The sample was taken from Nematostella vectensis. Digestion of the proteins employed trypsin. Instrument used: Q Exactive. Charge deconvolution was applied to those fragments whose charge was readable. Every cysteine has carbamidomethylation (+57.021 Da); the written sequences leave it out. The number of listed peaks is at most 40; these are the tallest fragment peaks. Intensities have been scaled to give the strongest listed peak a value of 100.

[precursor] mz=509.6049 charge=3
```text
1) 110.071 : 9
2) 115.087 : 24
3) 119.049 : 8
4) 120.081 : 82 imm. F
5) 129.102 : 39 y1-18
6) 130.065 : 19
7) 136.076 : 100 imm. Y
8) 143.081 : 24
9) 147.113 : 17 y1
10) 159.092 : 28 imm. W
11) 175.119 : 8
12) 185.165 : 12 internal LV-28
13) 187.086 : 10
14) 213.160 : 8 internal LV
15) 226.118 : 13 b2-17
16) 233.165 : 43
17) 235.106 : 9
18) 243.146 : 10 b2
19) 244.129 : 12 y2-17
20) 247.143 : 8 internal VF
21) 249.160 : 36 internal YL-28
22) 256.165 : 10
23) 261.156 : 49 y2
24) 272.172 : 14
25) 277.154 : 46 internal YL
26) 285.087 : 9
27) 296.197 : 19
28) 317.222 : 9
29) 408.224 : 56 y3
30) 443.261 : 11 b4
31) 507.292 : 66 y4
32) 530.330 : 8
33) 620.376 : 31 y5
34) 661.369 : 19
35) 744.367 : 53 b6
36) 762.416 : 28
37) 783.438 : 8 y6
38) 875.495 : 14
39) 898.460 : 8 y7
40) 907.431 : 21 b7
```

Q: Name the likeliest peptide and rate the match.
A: KNSIWDYLVFNK (prob. 99%)

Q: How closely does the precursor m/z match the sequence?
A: Using the theoretical m/z of 509.6049, one obtains an error of 0.0 ppm.

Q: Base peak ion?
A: The peak at m/z 136.076 is the ion imm. Y, which here means the immonium ion of tyrosine.

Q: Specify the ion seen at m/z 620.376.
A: m/z 620.376 is labelled y5, which refers to the last 5 residues (LVFNK), charge 1+.